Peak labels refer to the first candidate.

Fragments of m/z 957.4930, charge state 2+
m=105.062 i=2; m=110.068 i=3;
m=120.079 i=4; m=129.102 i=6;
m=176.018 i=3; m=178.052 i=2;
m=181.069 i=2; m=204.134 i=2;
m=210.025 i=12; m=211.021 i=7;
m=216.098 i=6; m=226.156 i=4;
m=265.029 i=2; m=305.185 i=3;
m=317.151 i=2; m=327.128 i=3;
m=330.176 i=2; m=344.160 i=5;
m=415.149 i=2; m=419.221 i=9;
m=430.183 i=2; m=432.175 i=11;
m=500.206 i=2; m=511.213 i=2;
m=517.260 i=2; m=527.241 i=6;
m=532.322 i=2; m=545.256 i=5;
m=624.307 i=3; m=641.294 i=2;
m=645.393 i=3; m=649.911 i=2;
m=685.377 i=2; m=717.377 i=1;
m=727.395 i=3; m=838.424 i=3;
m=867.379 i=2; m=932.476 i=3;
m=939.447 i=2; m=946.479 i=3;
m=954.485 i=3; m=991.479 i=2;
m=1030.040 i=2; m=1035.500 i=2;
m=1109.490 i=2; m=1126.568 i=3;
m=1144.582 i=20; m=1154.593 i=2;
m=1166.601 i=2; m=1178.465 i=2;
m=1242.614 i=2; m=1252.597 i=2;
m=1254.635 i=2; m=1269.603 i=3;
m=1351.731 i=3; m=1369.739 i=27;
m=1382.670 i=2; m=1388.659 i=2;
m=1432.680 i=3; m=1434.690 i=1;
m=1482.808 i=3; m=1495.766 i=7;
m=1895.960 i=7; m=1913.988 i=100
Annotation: 204.134 is y(2)+ +GK | 305.185 is y(3)+ +T | 419.221 is y(4)+ +N | 645.393 is y(6)+ +LI | 946.479 is y(9)+ +ADD | 1144.582 is y(11)+ +PT | 1369.739 is y(13)+ +PK | 685.377 is y(13)++ | 1482.808 is y(14)+ +I | 216.098 is b(2)+ +SQ | 317.151 is b(3)+ +T | 432.175 is b(4)+ +D | 545.256 is b(5)+ +I | 1269.603 is b(12)+ | 1382.670 is b(13)+ +L | 1495.766 is b(14)+ +I | 129.102 is y(1)-H2O+ | 1126.568 is y(11)-H2O+ | 1351.731 is y(13)-H2O+ | 415.149 is b(4)-NH3+ | 527.241 is b(5)-H2O+ | 624.307 is b(6)-H2O+ | 517.260 is a(5)+ | 1913.988 is precursor+
Shortlist: {"SQTDIPKPTADDLINTGK": "99%"}
PTMs: none; Elemental formula: C81H136N22O31; Monoisotopic mass: 1912.9742 Da; Error: -1.4 ppm; Backbone bonds with an ion: 11 of 17; Neutral mass: 1912.971 Da

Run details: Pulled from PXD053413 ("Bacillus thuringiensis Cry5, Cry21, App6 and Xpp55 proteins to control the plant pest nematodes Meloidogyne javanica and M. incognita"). The material is from Bacillus thuringiensis. Protease: trypsin. MS instrument: TripleTOF 6600.